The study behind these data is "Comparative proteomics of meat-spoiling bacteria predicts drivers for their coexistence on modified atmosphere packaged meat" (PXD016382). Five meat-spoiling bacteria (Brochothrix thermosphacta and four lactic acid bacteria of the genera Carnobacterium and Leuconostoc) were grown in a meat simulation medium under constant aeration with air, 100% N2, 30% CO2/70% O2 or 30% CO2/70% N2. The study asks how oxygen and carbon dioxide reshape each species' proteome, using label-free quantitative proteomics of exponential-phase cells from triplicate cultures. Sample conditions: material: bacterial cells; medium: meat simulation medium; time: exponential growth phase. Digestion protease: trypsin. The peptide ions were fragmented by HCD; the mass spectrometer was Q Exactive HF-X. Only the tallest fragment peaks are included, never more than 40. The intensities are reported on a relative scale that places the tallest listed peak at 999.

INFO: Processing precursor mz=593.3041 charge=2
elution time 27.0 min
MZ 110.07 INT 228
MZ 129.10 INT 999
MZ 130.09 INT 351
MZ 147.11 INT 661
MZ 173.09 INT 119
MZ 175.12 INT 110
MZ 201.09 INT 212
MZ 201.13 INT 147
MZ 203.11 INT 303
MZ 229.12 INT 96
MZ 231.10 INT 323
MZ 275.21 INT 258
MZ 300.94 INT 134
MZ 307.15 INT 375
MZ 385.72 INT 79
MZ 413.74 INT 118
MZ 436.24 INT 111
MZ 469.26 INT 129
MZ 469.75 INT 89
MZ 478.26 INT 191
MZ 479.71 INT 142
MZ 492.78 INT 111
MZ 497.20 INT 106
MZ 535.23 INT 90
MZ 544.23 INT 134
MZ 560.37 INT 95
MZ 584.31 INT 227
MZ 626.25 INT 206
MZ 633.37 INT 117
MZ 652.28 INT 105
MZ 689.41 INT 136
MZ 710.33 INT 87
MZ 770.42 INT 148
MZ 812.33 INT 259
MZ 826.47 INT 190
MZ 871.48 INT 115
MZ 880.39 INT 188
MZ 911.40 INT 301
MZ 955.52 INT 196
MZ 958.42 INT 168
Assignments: 147.11 [y1 +K]; 275.21 [y2 +K]; 560.37 [y4 +WV]; 689.41 [y5 +E]; 826.47 [y6 +H]; 413.74 [y6 2+]; 955.52 [y7 +E]; 478.26 [y7 2+]; 231.10 [b2 +TE]; 497.20 [b4 +EH]; 626.25 [b5 +E]; 812.33 [b6 +W]; 911.40 [b7 +V]; 129.10 [y1-H2O]; 130.09 [y1-NH3]; 469.75 [y7-NH3 2+]; 203.11 [a2]; 584.31 [precursor-H2O 2+]; 110.07 [imm(H)]
Peptide: TEEHEWVKK - very strong
PTMs: none
Molecular formula: C53H80N14O17
Calculated monoisotopic mass: 1184.5826 Da
Explained intensity: 64%
Bonds covered: 7 of 8
Taxon: Brochothrix thermosphacta
Precursor neutral mass: 1184.594 Da